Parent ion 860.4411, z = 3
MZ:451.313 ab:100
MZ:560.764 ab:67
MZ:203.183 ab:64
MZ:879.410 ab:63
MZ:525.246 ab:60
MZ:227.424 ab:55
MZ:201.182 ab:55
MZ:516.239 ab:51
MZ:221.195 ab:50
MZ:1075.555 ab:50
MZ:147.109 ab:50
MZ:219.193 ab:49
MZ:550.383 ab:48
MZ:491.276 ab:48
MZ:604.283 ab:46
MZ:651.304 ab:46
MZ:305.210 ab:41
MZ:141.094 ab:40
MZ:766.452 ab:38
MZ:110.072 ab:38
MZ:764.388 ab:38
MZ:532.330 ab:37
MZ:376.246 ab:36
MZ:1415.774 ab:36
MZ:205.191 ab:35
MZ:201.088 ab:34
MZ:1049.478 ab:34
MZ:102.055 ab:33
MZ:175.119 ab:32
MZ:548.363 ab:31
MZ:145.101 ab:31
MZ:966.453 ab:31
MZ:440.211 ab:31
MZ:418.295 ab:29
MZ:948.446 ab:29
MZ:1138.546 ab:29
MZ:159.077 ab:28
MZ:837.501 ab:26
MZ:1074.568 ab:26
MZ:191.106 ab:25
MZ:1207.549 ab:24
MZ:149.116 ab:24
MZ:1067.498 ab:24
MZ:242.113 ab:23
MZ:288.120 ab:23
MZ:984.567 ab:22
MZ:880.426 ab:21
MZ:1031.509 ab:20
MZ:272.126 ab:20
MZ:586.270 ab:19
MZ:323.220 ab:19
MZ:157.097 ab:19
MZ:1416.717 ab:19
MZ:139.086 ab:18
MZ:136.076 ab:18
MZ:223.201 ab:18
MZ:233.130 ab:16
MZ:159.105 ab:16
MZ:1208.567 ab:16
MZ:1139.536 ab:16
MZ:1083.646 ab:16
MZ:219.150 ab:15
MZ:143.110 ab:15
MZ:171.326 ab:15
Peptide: [iTRAQ8plex]-AN[Deamidated]C[Carbamidomethyl]IDSTASAEAVFASEVK[iTRAQ8plex], 0.99
Modifications: an iTRAQ 8-plex tag on the N-terminus, deamidation on N2, carbamidomethylation on C3 and an iTRAQ 8-plex tag on K19; Formula: C96[13C]14H179N27[15N]2O39S; Calculated monoisotopic mass: 2578.3046 Da; Precursor mass error: -1.2 ppm; Explained intensity: 36%; Bond coverage: 14 of 18; Species: Capra hircus; Precursor neutral mass: 2578.301 Da
What each peak is: y1 = 451.313 | b5 = 879.410 | y2 = 550.383 | b2 = 491.276 | b3 = 651.304 | cleaved tag = 305.210 | y4 = 766.452 | b4 = 764.388 | b1 = 376.246 | b7-H2O = 1049.478 | imm. E = 102.055 | b6 = 966.453 | b6-H2O = 948.446 | b8 = 1138.546 | y5 = 837.501 | b9-H2O = 1207.549 | b7 = 1067.498 | internal-SAE = 288.120 | y6 = 984.567 | internal-AEA = 272.126 | y7 = 1083.646

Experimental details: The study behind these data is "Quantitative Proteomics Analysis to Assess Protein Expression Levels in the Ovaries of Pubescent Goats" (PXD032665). The sample under study is from Capra hircus. Experimental condition: strain: Anhui white goat; material: ovary; itraq mix: prepubertal and pubertal ovaries. Digestion protease: trypsin. Instrument: Q Exactive HF.